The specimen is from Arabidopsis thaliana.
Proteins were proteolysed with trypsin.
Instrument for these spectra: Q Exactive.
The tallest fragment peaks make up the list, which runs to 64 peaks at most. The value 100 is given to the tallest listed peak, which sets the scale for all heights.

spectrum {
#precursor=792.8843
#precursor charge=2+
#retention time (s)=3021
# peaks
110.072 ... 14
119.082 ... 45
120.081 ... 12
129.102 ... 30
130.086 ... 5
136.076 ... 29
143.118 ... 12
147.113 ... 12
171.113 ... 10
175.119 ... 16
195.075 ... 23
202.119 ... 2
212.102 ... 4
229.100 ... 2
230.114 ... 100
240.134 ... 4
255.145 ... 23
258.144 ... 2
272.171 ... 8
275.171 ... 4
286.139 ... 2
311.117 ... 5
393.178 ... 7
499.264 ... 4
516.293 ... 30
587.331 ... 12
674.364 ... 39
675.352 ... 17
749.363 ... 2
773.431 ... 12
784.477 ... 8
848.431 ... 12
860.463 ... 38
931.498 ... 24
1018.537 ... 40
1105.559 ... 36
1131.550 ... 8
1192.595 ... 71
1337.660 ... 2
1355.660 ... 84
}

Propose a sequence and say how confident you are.
TQYSSSASVSAPFPR - 99%

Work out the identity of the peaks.
Imm-F = 120.081 | Imm-Y = 136.076 | y1 = 175.119 | a2 = 202.119 | b2-H2O = 212.102 | b2 = 230.114 | internal ASV-H2O = 240.134 | y2-NH3 = 255.145 | internal ASV = 258.144 | y2 = 272.171 | b3 = 393.178 | y4-NH3 = 499.264 | y4 = 516.293 | y5 = 587.331 | y6 = 674.364 | y7 = 773.431 | y8 = 860.463 | y9 = 931.498 | y10 = 1018.537 | y11 = 1105.559 | y12 = 1192.595 | y13-H2O = 1337.660 | y13 = 1355.660

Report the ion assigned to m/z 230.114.
m/z 230.114 is b2: the first 2 residues (TQ), charge 1+.

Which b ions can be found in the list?
b2 and b3.